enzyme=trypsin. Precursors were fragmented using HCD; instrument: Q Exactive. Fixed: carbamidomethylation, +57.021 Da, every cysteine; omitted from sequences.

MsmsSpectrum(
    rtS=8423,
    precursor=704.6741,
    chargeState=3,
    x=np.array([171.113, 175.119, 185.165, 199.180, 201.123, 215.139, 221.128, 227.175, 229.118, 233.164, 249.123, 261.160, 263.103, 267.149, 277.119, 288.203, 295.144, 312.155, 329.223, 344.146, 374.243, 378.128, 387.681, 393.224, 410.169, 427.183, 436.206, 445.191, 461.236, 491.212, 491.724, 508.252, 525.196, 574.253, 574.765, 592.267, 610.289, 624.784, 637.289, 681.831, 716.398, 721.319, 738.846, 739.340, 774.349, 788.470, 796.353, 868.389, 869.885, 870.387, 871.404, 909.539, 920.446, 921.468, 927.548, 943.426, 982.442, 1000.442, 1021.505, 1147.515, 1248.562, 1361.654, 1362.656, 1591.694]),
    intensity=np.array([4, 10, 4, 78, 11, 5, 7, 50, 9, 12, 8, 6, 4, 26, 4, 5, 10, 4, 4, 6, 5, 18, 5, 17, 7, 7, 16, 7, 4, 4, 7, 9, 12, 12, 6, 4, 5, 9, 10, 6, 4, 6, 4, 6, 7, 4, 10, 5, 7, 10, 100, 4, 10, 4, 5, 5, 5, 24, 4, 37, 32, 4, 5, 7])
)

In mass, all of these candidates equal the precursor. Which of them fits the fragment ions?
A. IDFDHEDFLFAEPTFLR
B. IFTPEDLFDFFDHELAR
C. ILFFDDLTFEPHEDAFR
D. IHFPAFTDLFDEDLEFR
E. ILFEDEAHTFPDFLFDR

The answer is C. The counts of b and y ions that match are 4 for A, 2 for B, 21 for C, 1 for D and 5 for E.

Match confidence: very strong, 99%
Peaks accounted for:
mz,ion
175.119,y1
199.180,a2
201.123,int(DL-CO)
215.139,int(LT)
221.128,int(TF-CO)
227.175,b2
229.118,int(DL)
233.164,int(LF-CO)
249.123,int(TF)
261.160,int(LF)
263.103,int(FD)
267.149,int(FF-CO)
277.119,int(FE)
295.144,int(FF)
344.146,int(DDL)
374.243,b3
378.128,int(FDD)
387.681,y6 2+
393.224,y3
410.169,int(FFD)
436.206,y7 2+
445.191,int(DDLT)
491.212,int(FDDL)
491.724,y8-H2O 2+
508.252,y4
525.196,int(FFDD)
574.253,y9 2+
624.784,y10 2+
637.289,y5
738.846,y12 2+
774.349,y6
796.353,y13 2+
869.885,y14 2+
870.387,y14 2+ M+1
871.404,y7
943.426,y15 2+
982.442,y8-H2O
1000.442,y8
1147.515,y9
1248.562,y10
1361.654,y11
1362.656,y11 M+1
1591.694,y13